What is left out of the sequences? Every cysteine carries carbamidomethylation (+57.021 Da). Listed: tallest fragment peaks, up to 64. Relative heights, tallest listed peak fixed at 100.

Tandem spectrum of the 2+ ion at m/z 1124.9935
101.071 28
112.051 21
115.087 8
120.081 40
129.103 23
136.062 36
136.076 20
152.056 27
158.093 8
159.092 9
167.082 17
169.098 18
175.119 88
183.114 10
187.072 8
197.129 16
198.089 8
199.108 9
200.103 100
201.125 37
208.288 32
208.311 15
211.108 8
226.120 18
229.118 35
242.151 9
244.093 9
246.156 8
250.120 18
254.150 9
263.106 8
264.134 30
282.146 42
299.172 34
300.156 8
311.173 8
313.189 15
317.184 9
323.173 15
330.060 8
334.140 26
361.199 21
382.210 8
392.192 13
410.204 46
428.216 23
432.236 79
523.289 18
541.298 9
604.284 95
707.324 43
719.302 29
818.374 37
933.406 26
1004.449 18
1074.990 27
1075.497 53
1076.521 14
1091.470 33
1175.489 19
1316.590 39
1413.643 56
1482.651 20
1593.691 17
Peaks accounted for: 175.119 = y(1) | 361.199 = y(2) | 432.236 = y(3) | 604.284 = y(5) | 719.302 = y(6) | 818.374 = y(7) | 1004.449 = y(9) | 1091.470 = y(10) | 1413.643 = y(13) | 707.324 = y(13)^2 | 229.118 = b(2) | 300.156 = b(3) | 428.216 = b(4) | 541.298 = b(5) | 933.406 = b(8) | 1316.590 = b(12) | 158.093 = y(1)-NH3 | 1482.651 = y(14)-H3PO4 | 211.108 = b(2)-H2O | 282.146 = b(3)-H2O | 410.204 = b(4)-H2O | 523.289 = b(5)-H2O | 201.125 = a(2) | 187.072 = AD internal | 200.103 = AQ internal | 226.120 = PQ internal | 242.151 = QL internal | 244.093 = GDA internal | 299.172 = VAQ internal | 313.189 = AQL internal | 323.173 = PPQ internal | 101.071 = immonium Q | 159.092 = immonium W
Sequence: EVAQLQS(+79.97)PPQSADVDGDAWR
P(correct): 99%
Not ruled out: none found
PTMs: phosphorylation on S7
Elemental formula: C92H142N27O37P
Explained intensity: 65%
Precursor neutral mass: 2247.972 Da

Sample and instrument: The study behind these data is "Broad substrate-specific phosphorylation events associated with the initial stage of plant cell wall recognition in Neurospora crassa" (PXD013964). The sample is from Neurospora crassa. The sample: strain: FGSC 2489; genotype: wild type; medium: Vogel's salts, pre-grown on 2% sucrose; treatment: D-galacturonic acid + L-rhamnose; dose: 1 mM each; time: 2 minute; extract: IMAC phosphopeptide enrichment. The spectra were recorded on Q Exactive.